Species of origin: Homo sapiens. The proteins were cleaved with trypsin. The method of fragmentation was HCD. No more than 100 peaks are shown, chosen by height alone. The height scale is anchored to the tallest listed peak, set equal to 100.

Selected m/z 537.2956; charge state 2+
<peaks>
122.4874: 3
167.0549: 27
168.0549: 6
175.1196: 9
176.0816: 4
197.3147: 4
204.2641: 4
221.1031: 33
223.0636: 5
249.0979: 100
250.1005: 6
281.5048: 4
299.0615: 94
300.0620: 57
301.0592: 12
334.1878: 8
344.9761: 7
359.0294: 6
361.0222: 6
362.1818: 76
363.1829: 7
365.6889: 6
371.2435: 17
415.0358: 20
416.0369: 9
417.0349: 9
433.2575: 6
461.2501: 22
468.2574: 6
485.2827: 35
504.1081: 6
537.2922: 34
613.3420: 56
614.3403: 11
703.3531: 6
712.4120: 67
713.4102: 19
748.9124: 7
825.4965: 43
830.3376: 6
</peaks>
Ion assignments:
175.1196	y1 +R
371.2435	y3 +PV
485.2827	y4 +N
613.3420	y5 +Q
712.4120	y6 +V
825.4965	y7 +L
249.0979	b2 +[Gln->pyro-Glu]-QH
362.1818	b3 +L
461.2501	b4 +V
703.3531	b6 +QN
468.2574	y4-NH3
221.1031	a2
334.1878	a3
433.2575	a4
250.1005	b2 isotope
363.1829	b3 isotope
614.3403	y5 isotope
713.4102	y6 isotope
Hits:
1) [Gln->pyro-Glu]-QHLVQNPVR (99%)
Modifications: cyclisation to pyroglutamate on the N-terminus; Molecular formula: C47H76N16O13; Mass error: -1.1 ppm; Intensity explained: 61%; Source protein: Mitochondrial inner membrane m-AAA protease component paraplegin (SPG7, Q9UQ90); Residues: 82-90; Observed mass: 1072.577 Da; Order not fixed by the main ion series: Q1-H2, P7-V8